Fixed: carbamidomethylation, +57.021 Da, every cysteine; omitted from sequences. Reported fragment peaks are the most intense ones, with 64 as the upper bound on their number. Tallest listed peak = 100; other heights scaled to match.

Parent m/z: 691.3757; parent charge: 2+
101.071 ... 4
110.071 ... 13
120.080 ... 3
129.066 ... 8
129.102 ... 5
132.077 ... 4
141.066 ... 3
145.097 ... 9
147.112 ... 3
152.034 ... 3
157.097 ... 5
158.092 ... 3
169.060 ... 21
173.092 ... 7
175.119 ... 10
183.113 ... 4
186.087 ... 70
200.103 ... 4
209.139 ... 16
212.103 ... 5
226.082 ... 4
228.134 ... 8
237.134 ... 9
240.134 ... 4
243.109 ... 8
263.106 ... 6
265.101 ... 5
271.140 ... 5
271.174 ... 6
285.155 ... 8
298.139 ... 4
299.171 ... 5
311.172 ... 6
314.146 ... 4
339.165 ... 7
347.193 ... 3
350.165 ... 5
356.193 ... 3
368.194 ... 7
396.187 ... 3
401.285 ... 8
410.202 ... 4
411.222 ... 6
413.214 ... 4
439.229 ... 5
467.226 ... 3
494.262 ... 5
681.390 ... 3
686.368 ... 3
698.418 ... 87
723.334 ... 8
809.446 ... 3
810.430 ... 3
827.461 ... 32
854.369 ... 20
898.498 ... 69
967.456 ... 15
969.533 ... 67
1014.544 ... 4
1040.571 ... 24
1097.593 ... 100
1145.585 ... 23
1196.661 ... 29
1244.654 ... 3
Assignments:
- y1, 175.119
- y3, 401.285
- y6, 698.418
- y7, 827.461
- y8, 898.498
- y9, 969.533
- y10, 1040.571
- y11, 1097.593
- y12, 1196.661
- b2, 186.087
- b3, 285.155
- b5, 413.214
- y2-NH3, 271.174
- y6-NH3, 681.390
- y7-H2O, 809.446
- y7-NH3, 810.430
- b2-NH3, 169.060
- b5-NH3, 396.187
- b6-NH3, 467.226
- a2, 158.092
- GA internal, 129.066
- VG-CO internal, 129.102
- VG internal, 157.097
- GAA internal, 200.103
- QV internal, 228.134
- GAAA internal, 271.140
- AEP internal, 298.139
- VGAA internal, 299.171
- QVGA internal, 356.193
- PAEL internal, 411.222
- Imm-Q, 101.071
Peptide: GQVGAAAEPAELIR
Assignment confidence: 99%
Chemical formula: C59H100N18O20
Calculated monoisotopic mass: 1380.7361 Da
Precursor mass error: +0.5 ppm
Cleavages seen: 9 of 13
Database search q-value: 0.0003
Order not fixed by the main ion series: G1-Q2, P9-E11

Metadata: Proteins were proteolysed with trypsin. Instrument used: Orbitrap Fusion Lumos.